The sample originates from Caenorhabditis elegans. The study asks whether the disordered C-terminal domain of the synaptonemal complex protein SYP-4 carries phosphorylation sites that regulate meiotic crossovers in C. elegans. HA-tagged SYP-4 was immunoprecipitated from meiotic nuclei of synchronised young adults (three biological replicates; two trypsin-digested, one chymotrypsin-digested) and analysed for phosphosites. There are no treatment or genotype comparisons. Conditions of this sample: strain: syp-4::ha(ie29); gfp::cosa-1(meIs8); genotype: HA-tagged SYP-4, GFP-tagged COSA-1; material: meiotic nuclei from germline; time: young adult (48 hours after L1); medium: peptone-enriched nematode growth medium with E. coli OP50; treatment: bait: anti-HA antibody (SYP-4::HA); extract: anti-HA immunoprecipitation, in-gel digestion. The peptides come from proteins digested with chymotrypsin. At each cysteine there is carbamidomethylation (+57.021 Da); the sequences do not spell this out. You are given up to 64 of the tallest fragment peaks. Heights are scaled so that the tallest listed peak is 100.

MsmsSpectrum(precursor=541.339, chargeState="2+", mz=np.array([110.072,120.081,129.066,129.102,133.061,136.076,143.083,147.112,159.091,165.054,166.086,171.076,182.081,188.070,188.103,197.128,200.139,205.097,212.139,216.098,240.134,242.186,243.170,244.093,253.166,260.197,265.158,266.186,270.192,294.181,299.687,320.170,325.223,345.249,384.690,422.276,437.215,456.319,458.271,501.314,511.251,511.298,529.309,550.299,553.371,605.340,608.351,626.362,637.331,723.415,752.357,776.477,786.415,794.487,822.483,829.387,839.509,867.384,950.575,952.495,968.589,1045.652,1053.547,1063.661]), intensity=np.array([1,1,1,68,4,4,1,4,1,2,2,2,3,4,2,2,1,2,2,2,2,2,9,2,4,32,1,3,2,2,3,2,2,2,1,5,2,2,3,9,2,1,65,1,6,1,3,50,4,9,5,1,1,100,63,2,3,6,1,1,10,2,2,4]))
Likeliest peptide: IRTSAPPVKL, secure, 99%
Chemical formula: C49H88N14O13 | Theoretical neutral mass: 1080.6655 Da | Explained intensity: 70% | Protein's organism: Caenorhabditis elegans | Observed mass: 1080.663 Da | Residues the ladder does not order: T3-S4
Matched peaks:
  260.197 y2
  456.319 y4
  553.371 y5
  968.589 y9
  270.192 b2
  458.271 b4
  529.309 b5
  265.158 b5²⁺
  626.362 b6
  723.415 b7
  822.483 b8
  950.575 b9
  242.186 y2-H2O
  243.170 y2-NH3
  253.166 b2-NH3
  511.298 b5-H2O
  608.351 b6-H2O
  501.314 a5
  794.487 a8
  197.128 internal-PV
  294.181 internal-PPV
  325.223 internal-PVK
  422.276 internal-PPVK